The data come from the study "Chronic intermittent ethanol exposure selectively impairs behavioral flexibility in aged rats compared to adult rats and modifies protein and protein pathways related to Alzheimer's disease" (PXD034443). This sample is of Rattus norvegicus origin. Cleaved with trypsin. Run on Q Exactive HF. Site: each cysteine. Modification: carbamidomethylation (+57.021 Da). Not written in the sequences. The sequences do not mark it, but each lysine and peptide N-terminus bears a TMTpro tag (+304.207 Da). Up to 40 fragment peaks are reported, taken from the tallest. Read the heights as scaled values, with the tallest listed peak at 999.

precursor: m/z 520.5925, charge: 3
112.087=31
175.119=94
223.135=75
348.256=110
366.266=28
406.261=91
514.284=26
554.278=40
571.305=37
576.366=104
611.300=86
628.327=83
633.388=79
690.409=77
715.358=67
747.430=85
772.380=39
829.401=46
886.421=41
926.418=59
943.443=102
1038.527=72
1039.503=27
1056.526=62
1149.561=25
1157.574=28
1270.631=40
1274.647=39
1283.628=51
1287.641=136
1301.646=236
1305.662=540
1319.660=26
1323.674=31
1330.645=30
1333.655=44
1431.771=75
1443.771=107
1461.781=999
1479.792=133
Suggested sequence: TLGGGGSGGS(ph)GGRR, confident
Calculated monoisotopic mass: 1558.7538 Da | Mass error: +1.2 ppm | Bonds covered: 7 of 13 | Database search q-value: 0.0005
Fragment matches: imm. R-NH3 (112.09); y(1) (175.12); y(4)^2 (223.14); b(1) (406.26); y(5)-H3PO4 (514.28); y(6)-H3PO4 (571.31); b(3) (576.37); y(7)-H3PO4 (628.33); b(4) (633.39); b(5) (690.41); y(8)-H3PO4 (715.36); b(6) (747.43); y(9)-H3PO4 (772.38); y(10)-H3PO4 (829.40); y(11)-H3PO4 (886.42); y(12)-H3PO4 (943.44); y(13)-H3PO4 (1056.53)